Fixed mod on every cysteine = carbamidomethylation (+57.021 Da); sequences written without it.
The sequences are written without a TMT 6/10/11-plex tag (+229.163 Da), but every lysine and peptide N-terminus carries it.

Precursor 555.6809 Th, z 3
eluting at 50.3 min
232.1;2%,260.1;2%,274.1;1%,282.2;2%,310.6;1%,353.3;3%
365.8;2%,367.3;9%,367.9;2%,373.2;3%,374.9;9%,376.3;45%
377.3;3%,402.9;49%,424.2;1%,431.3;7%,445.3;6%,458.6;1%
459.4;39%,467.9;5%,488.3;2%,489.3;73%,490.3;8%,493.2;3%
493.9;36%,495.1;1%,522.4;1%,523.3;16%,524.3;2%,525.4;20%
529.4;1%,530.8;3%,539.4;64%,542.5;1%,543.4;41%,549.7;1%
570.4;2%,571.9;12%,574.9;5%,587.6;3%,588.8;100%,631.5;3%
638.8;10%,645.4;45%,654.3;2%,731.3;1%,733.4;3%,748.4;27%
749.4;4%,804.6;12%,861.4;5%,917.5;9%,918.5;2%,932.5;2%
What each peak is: 367.3 (b5(2+)); 374.9 (y4(2+)); 376.3 (y1); 377.3 (y1+i); 402.9 (b6(2+)); 431.3 (y5(2+)); 459.4 (b7(2+)); 489.3 (y2); 490.3 (y2+i); 523.3 (b3 or y7(2+)); 539.4 (b8(2+)); 571.9 (y8(2+)); 588.8 (b9(2+)); 645.4 (b10(2+)); 733.4 (b5); 748.4 (y4); 749.4 (y4+i); 804.6 (b6); 861.4 (y5); 917.5 (b7); 918.5 (b7+i); 932.5 (y6)
Peptide call: GHVPLALCVLK, 99%
Formula: C71[13C]8H135N17[15N]2O17S | Matched intensity: 76% | Bonds covered: 7 of 10 | Residues the ladder does not order: G1-V3, P4-L5

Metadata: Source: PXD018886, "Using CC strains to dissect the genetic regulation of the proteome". The sample was obtained from Mus musculus. The sample: material: liver; strain: Collaborative Cross inbred strains (mixed); mixed: 10 Collaborative Cross mice of both sexes plus pooled reference channel. Digestion protease: trypsin. The mass spectrometer used was Orbitrap Fusion Lumos, with CID as the fragmentation method. Fragment masses are of low resolution, good to about 0.5 m/z.